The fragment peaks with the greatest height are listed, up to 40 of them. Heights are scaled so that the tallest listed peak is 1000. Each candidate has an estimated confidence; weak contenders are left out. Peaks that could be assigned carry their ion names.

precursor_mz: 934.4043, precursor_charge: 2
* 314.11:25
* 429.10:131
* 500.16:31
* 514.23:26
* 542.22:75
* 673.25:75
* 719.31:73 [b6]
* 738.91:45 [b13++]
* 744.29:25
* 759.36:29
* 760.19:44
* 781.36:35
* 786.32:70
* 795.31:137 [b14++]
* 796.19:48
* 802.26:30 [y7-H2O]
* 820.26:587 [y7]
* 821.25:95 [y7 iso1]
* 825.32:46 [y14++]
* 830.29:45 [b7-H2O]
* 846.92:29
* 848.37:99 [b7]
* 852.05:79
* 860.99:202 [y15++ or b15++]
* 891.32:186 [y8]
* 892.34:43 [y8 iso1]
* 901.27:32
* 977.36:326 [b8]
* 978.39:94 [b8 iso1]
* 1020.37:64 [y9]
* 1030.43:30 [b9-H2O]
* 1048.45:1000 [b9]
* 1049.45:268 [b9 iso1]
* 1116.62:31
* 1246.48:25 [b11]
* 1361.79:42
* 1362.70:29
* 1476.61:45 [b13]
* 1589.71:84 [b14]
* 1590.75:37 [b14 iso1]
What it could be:
* FASRQEEEAPTDDLME	high
Elemental formula: C77H118N20O32S
Calculated mass: 1866.7942 Da
Error: -0.1 ppm
Share of listed intensity explained: 81%
Bond coverage: 8 of 15
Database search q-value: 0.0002
Order taken from the database: F1-A2, S3-E6, P10-T11, M15-E16

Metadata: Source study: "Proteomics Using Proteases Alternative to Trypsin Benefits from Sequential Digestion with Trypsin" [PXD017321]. Material from Schizosaccharomyces pombe OY26 was analysed. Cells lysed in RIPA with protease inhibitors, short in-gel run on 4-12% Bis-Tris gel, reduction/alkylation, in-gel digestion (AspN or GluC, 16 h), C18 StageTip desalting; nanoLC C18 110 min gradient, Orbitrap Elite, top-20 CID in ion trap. Conditions of this sample: strain: oy26; material: whole cell lysate; extract: in-gel digest with GluC. Digestion: Glu-C. Mass spectrometer LTQ Orbitrap Elite, fragmentation CID. Fragment masses are of low resolution, good to about 0.5 m/z.